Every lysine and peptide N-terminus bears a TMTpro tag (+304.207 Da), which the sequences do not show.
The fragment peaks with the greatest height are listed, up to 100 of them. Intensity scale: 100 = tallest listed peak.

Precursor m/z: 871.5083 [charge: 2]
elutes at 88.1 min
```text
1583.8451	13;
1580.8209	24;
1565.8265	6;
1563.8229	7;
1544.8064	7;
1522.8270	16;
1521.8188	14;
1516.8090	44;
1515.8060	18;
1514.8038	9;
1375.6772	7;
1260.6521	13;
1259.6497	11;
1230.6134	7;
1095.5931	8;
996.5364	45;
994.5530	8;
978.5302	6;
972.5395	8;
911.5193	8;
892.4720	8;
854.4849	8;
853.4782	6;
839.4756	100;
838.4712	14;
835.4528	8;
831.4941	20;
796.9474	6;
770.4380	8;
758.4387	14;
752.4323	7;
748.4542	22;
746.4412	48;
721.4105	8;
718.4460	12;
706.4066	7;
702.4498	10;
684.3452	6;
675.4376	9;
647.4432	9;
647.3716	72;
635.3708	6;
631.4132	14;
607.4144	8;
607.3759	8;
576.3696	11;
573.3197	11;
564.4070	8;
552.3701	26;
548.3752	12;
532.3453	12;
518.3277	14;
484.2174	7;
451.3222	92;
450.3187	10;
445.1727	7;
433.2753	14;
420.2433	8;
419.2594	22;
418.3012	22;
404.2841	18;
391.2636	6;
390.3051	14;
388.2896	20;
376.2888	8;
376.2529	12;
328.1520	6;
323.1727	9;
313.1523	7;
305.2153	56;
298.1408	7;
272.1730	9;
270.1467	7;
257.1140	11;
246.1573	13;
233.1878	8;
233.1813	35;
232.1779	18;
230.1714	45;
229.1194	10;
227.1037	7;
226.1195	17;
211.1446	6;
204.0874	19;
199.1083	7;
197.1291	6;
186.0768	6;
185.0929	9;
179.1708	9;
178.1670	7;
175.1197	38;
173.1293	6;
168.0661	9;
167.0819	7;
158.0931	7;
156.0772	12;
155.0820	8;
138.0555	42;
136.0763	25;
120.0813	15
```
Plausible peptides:
  AGVVAEYPAEK	99%
Modified residues: only the fixed ones
Monoisotopic mass: 1740.9907 Da
Precursor mass error: +6.5 ppm
Matched intensity: 19%
Taxon: Mus musculus
Fragment matches: 451.3222 y1, 305.2153 cleaved tag, 136.0763 imm(Y), 748.4542 y4, 831.4941 b6, 631.4132 b4, 433.2753 b2, 532.3453 b3, 376.2529 b1, 702.4498 b5, 911.5193 y5, 994.5530 b7

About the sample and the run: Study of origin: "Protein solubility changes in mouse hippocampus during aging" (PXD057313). Organism(s): Mus musculus. Sample conditions: run type: fraction series; material: hippocampus; fraction: 40. The proteins underwent trypsin digestion. The instrument in this experiment was Orbitrap Exploris 480; ions were fragmented by HCD.